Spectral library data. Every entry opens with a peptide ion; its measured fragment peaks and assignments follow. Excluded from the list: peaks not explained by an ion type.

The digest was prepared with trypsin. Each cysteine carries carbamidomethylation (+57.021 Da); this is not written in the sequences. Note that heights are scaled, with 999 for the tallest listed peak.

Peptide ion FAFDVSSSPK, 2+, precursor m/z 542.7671
147.12	123	y1
191.12	946	a2
215.11	128	DV internal
219.12	382	b2
226.16	240	y2-H2O
244.17	999	y2
263.11	262	FD internal
284.12	59	DVS-H2O internal
302.13	53	DVS internal
331.20	277	y3
334.14	153	AFD internal
362.17	74	FDV internal
418.23	150	y4
449.20	51	FDVS internal
505.26	441	y5
604.32	319	y6
719.35	290	y7
866.42	316	y8
937.48	122	y9
Certainty: 0.99

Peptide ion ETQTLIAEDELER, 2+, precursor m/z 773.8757
175.12	367	y1
213.09	264	b2-H2O
215.14	186	TL internal
225.13	145	EL-H2O internal
243.13	218	EL internal
316.12	219	AED internal
331.17	145	a3
341.15	218	b3-H2O
400.22	119	y3-NH3
417.25	238	y3
442.19	400	b4-H2O
546.29	592	y4
661.31	219	y5
790.35	264	y6
861.39	999	y7
974.50	443	y8
1087.54	472	y9
1188.64	228	y10
Certainty: 0.99